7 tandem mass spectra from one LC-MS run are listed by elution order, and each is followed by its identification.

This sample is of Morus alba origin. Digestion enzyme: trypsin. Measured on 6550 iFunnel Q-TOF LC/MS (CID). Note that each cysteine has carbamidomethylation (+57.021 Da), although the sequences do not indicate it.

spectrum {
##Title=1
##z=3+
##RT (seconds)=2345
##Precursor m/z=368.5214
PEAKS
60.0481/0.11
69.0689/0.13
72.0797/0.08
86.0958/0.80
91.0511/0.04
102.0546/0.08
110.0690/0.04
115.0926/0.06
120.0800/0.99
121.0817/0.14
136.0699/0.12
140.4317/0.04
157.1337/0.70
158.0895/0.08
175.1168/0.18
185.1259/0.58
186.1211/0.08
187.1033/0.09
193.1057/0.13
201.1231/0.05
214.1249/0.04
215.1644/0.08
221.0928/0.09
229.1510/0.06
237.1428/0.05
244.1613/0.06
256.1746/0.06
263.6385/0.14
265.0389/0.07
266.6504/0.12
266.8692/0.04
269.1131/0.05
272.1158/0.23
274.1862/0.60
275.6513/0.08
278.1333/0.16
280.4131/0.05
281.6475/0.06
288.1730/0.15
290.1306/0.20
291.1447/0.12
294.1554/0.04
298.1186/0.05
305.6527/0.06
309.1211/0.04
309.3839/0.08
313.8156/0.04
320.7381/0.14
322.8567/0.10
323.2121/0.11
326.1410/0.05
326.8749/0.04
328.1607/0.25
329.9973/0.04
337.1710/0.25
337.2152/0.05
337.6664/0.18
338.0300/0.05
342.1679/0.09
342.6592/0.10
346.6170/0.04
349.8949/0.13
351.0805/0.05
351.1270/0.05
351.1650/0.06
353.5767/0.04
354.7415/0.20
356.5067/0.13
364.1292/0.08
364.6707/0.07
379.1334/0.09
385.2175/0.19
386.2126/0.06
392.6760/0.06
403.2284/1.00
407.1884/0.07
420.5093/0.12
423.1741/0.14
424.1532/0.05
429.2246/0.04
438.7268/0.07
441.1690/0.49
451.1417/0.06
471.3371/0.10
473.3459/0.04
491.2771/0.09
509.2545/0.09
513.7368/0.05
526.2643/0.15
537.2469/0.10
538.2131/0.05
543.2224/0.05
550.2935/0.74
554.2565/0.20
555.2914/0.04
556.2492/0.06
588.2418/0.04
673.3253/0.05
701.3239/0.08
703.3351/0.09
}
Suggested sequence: STHDLFEVR (99%)
Neutral mass: 1102.542 Da
Order not shown by the fragments: S1-H3
Explained peaks: y1 175.1168, y2 274.1862, y3 403.2284, y4 550.2935, y4²⁺ 275.6513, b3 326.1410, b4 441.1690, b4²⁺ 221.0928, b5 554.2565, b6 701.3239, b6²⁺ 351.1650, y1-NH3 158.0895, y2-H2O 256.1746, y3-H2O 385.2175, y4-H2O²⁺ 266.6504, a6 673.3253, imm(V) 72.0797, imm(L/I) 86.0958, imm(E) 102.0546, imm(H) 110.0690, imm(F) 120.0800, imm(F) iso1 121.0817

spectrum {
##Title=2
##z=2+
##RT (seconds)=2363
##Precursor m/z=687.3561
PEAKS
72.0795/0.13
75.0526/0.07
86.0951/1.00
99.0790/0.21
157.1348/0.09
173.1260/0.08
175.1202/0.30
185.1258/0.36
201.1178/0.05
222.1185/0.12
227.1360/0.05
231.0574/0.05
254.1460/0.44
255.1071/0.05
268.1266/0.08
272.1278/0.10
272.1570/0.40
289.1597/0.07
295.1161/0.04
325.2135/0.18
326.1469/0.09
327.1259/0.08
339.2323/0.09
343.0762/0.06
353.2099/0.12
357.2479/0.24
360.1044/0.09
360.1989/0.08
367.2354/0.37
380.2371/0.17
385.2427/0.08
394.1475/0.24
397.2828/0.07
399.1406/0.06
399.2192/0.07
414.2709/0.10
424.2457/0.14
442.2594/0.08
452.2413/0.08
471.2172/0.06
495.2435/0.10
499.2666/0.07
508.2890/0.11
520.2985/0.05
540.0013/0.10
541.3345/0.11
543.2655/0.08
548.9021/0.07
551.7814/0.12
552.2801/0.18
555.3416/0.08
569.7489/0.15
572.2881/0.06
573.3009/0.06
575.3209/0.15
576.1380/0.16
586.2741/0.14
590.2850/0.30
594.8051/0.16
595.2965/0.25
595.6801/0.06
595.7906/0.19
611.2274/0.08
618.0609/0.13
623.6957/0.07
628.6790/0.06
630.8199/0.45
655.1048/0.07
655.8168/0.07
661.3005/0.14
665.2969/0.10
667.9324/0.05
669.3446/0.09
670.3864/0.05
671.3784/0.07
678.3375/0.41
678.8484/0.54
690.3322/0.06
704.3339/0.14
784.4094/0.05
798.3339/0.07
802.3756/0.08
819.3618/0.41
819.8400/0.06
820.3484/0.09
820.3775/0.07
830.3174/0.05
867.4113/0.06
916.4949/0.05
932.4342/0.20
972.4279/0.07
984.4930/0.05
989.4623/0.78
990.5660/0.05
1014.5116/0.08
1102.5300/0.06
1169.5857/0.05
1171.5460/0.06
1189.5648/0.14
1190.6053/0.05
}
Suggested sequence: LASIGLDNTEANR (99%)
Neutral mass: 1372.698 Da
Order not shown by the fragments: T9-E10
Explained peaks: y1 175.1202, y2 289.1597, y3 360.1989, y5 590.2850, y6 704.3339, y7 819.3618, y8 932.4342, y9 989.4623, y9²⁺ 495.2435, y10 1102.5300, y10²⁺ 551.7814, y11 1189.5648, y11²⁺ 595.2965, y12²⁺ 630.8199, b2 185.1258, b3 272.1570, b4 385.2427, b5 442.2594, b6 555.3416, b7 670.3864, b8 784.4094, b10 1014.5116, y5-H2O 572.2881, y9-NH3 972.4279, y10-NH3²⁺ 543.2655, b3-H2O 254.1460, b4-H2O 367.2354, a2 157.1348, a4 357.2479, a5 414.2709, parent-H2O²⁺ 678.3375, parent-NH3²⁺ 678.8484, IGLD internal 399.2192, imm(L/I) 86.0951

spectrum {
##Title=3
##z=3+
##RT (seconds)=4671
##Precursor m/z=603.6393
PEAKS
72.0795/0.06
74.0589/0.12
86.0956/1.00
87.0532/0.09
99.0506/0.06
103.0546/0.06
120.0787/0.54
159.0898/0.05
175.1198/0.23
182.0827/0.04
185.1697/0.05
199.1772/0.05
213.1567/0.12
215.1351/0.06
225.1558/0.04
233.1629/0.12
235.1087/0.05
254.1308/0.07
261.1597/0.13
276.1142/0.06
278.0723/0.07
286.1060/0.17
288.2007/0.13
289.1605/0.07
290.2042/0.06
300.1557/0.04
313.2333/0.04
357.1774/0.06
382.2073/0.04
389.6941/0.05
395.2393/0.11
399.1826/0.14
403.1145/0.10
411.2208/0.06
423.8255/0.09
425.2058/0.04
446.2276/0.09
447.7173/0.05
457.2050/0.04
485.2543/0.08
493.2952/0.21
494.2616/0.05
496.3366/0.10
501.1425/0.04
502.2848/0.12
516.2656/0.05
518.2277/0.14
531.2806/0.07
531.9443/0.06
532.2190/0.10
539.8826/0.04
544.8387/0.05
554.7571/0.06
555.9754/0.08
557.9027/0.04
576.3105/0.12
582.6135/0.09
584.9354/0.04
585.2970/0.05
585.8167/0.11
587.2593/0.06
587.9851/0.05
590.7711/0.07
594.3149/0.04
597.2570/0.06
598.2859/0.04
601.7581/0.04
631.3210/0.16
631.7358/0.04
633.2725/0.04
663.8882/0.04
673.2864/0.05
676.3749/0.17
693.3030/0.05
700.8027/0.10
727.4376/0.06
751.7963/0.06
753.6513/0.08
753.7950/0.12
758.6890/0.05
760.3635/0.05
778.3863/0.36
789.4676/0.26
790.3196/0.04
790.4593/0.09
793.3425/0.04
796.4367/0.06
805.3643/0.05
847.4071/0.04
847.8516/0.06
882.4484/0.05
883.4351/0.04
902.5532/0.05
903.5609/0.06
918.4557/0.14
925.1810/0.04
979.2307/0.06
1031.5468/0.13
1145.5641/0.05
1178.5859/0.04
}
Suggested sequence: LFDKDLDAIFLNDNR (90%)
Neutral mass: 1807.896 Da
Order not shown by the fragments: L1-F2, D3-D7, N12-D13
Explained peaks: y1 175.1198, y2 289.1605, y4 518.2277, y5 631.3210, y6 778.3863, y6²⁺ 389.6941, b2 261.1597, b7 847.4071, b8 918.4557, b9 1031.5468, b9²⁺ 516.2656, b10 1178.5859, y6-H2O 760.3635, a2 233.1629, LDA internal 300.1557, LNDN internal 457.2050, imm(L/I) 86.0956, imm(F) 120.0787

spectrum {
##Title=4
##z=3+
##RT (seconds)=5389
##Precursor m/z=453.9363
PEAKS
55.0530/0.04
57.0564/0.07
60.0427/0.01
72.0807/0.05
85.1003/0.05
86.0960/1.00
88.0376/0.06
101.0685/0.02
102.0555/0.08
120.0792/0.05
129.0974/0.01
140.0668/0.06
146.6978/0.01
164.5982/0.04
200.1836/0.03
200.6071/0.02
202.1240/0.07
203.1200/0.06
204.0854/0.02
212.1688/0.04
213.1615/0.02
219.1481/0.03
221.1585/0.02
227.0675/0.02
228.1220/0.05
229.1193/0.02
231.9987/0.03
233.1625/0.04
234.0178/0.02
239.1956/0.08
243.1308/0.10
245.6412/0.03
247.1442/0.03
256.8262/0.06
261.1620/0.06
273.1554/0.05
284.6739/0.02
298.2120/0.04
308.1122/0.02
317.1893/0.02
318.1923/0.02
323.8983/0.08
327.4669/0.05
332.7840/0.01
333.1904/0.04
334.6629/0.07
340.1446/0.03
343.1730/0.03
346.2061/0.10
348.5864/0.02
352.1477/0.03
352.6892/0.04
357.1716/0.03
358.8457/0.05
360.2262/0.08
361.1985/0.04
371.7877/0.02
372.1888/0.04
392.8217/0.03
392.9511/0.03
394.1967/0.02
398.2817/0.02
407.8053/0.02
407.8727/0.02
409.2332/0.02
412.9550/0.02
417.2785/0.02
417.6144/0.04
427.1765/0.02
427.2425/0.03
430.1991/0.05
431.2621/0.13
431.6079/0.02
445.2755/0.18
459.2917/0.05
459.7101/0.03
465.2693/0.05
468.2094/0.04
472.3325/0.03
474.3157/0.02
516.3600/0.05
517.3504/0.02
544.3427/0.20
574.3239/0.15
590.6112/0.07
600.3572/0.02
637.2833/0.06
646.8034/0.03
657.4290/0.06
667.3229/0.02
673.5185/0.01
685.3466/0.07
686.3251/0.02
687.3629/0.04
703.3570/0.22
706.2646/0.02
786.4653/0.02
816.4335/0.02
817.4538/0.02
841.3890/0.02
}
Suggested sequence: VFLAIIEDLQAK (99%)
Neutral mass: 1358.787 Da
Order not shown by the fragments: V1-F2, Q10-K12
Explained peaks: y3 346.2061, y4 459.2917, y5 574.3239, y6 703.3570, y7 816.4335, y8²⁺ 465.2693, b2 247.1442, b3 360.2262, b4 431.2621, b5 544.3427, b6 657.4290, b7 786.4653, y6-H2O 685.3466, y6-NH3 686.3251, y6-H2O²⁺ 343.1730, a2 219.1481, IE internal 243.1308, LAI internal 298.2120, DLQ internal 357.1716, FLAI internal 445.2755, imm(V) 72.0807, imm(L/I) 86.0960, imm(D) 88.0376, imm(E) 102.0555, imm(F) 120.0792

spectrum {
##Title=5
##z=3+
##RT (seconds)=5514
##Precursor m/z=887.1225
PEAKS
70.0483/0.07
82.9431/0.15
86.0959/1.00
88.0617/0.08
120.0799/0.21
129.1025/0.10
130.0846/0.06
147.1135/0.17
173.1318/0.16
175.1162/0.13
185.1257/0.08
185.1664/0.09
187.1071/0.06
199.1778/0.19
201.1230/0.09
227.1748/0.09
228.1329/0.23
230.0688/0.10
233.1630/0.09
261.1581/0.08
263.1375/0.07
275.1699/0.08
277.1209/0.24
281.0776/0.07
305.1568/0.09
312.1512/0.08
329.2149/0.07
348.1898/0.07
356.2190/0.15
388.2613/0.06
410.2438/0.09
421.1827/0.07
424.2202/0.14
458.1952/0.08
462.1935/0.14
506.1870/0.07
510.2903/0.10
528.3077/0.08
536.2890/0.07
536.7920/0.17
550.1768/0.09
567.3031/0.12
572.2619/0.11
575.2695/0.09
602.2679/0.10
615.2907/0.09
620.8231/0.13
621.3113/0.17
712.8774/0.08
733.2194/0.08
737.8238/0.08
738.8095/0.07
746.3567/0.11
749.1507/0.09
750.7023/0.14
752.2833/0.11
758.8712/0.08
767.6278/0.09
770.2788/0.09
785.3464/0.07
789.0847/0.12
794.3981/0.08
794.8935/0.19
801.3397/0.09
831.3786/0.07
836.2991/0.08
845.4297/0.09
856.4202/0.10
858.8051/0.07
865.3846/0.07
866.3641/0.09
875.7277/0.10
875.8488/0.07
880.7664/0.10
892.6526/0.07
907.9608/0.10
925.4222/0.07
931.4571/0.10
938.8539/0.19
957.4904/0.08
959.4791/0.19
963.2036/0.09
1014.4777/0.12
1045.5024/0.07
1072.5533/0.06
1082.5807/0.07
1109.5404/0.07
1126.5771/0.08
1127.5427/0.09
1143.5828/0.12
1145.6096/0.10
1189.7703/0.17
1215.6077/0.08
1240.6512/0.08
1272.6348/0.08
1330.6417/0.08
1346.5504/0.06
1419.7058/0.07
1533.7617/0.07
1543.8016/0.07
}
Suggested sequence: IIETAGDNEALLFEALNVNDEIQK (99%)
Neutral mass: 2658.346 Da
Order not shown by the fragments: T4-A5, G6-A10, N19-E21
Explained peaks: y1 147.1135, y2 275.1699, y3 388.2613, y6 746.3567, y7 845.4297, y8 959.4791, y9 1072.5533, y9²⁺ 536.7920, y10 1143.5828, y11 1272.6348, y12 1419.7058, b2 227.1748, b3 356.2190, b5 528.3077, b10 1014.4777, b11 1127.5427, b12 1240.6512, y1-H2O 129.1025, y1-NH3 130.0846, y5-NH3 615.2907, y10-NH3 1126.5771, b5-H2O 510.2903, b6-H2O 567.3031, b9-H2O 925.4222, b11-H2O 1109.5404, a2 199.1778, imm(L/I) 86.0959, imm(F) 120.0799

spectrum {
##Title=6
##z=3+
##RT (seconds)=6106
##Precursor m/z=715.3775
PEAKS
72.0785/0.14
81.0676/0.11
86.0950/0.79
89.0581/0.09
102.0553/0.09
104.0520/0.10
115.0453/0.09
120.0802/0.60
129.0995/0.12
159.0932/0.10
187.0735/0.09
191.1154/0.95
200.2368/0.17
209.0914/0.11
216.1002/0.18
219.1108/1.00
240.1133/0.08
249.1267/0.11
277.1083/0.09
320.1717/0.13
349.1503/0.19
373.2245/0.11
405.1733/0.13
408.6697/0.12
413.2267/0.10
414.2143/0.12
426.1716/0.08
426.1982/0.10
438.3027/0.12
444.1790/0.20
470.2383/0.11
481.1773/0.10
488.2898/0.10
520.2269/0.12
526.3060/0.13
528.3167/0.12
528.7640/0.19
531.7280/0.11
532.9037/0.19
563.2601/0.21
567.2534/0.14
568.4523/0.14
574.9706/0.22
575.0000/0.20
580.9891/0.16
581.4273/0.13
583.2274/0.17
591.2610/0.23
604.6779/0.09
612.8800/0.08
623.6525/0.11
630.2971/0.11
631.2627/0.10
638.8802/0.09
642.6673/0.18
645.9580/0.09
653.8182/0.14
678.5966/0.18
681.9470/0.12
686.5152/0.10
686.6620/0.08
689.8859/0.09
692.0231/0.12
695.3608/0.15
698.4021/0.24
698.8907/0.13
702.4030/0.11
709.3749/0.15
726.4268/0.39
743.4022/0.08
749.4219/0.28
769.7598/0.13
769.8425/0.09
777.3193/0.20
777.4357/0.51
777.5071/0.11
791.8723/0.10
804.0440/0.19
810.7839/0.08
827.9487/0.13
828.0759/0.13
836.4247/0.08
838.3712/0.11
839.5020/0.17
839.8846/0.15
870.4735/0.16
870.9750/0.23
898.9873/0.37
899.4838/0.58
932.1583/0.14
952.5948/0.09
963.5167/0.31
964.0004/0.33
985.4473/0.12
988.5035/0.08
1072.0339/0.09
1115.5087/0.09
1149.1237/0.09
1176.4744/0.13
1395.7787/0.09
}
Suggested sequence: AFEGWGTNESLIISILTHR (99%)
Neutral mass: 2143.111 Da
Order not shown by the fragments: A1-F2, G6-T7, N8-L11, S14-I15, T17-R19
Explained peaks: y3 413.2267, y4 526.3060, y6 726.4268, y7 839.5020, y8 952.5948, y12 1395.7787, y12²⁺ 698.4021, y14²⁺ 777.4357, y15²⁺ 870.4735, y16²⁺ 898.9873, y17²⁺ 963.5167, b2 219.1108, b4 405.1733, b5 591.2610, y12-NH3²⁺ 689.8859, a2 191.1154, a5 563.2601, parent-H2O³⁺ 709.3749, imm(L/I) 86.0950, imm(E) 102.0553, imm(F) 120.0802, imm(W) 159.0932, y15²⁺ iso1 870.9750, y16²⁺ iso1 899.4838

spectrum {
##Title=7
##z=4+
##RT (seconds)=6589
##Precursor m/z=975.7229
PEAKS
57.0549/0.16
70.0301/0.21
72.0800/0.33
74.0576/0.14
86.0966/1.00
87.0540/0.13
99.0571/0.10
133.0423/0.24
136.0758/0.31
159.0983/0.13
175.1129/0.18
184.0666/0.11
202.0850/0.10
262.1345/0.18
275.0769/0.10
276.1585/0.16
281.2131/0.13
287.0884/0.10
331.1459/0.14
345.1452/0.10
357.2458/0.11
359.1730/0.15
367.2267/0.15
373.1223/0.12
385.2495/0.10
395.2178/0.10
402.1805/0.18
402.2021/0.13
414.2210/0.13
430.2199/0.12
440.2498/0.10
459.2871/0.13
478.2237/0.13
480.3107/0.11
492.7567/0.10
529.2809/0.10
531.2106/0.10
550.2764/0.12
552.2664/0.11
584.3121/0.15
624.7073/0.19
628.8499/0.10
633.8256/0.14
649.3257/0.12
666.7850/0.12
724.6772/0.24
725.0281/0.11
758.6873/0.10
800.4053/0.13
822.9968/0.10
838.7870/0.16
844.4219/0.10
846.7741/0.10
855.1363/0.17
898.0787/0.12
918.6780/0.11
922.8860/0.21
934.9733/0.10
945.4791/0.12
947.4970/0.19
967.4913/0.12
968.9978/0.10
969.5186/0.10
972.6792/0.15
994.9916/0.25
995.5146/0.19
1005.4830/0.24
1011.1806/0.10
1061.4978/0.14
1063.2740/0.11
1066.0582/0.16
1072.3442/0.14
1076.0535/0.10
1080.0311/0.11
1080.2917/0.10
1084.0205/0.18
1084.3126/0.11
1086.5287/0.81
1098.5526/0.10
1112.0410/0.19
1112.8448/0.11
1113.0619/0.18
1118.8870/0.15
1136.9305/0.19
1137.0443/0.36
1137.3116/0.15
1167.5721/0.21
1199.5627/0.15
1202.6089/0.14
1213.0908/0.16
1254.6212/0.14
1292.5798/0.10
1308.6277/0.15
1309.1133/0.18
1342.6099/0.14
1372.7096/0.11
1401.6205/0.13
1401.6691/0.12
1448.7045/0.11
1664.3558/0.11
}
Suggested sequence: LVLACGGEALNSVDDLTPDCLGWAGLVYEHVLGEEK (90%)
Neutral mass: 3898.862 Da
Order not shown by the fragments: L1-E8, A9-N11, S12-V13, D14-L16, P18-A24, G25-L26, Y28-E34, E35-K36
Explained peaks: y2 276.1585, y9²⁺ 552.2664, y10 1202.6089, y12 1372.7096, y19²⁺ 1086.5287, y19³⁺ 724.6772, y20²⁺ 1137.0443, y23²⁺ 1308.6277, y25²⁺ 1401.6691, b8 800.4053, b11 1098.5526, b12-H2O 1167.5721, CLG internal 331.1459, LACG internal 402.1805, imm(V) 72.0800, imm(L/I) 86.0966, imm(N) 87.0540, imm(C(cam)) 133.0423, imm(Y) 136.0758